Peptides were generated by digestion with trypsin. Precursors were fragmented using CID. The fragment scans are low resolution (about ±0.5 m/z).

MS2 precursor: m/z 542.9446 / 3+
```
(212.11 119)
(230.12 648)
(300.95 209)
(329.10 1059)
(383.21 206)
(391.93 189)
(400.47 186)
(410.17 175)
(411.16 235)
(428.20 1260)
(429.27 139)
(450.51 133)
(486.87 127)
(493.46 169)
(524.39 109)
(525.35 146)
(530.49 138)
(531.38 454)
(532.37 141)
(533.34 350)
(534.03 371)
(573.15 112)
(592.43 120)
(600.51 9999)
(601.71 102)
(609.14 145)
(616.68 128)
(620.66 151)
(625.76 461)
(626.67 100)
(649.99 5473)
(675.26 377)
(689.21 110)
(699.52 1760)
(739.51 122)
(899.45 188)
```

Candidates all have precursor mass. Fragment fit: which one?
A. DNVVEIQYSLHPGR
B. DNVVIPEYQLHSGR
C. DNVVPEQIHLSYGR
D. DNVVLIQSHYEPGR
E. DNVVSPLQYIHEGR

C

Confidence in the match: 99%
Fragment assignments: b2 at 230.12, b3 at 329.10, b4-NH3 at 411.16, b4 at 428.20, b4 13C at 429.27, y10++ at 600.51, y11++ at 649.99, y12++ at 699.52